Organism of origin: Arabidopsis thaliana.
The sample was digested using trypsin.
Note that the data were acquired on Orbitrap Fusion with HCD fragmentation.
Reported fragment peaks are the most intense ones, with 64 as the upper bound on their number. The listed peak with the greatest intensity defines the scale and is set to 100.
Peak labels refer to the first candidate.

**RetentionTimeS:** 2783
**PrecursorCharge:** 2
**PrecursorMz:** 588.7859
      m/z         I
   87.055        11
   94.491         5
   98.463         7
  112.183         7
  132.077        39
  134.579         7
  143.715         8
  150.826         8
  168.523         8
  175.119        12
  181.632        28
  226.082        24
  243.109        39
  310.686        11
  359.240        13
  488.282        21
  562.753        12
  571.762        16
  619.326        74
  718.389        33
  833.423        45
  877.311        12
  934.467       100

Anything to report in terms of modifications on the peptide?
No reportable modification.

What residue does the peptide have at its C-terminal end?
Arginine, i.e. R.

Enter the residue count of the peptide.
Residues: 10.

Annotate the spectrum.
175.119 -> y1 +R, 359.240 -> y3 +IA, 488.282 -> y4 +E, 619.326 -> y5 +M, 718.389 -> y6 +V, 833.423 -> y7 +D, 934.467 -> y8 +T, 243.109 -> b2 +NQ, 226.082 -> b2-NH3, 87.055 -> a1

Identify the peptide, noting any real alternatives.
{"NQTDVMEIAR": "99%"}

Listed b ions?
b2.

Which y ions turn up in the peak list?
y1, y3, y4, y5, y6, y7 and y8.

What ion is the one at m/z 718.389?
m/z 718.389 is y6: the last 6 residues (VMEIAR), charge 1+.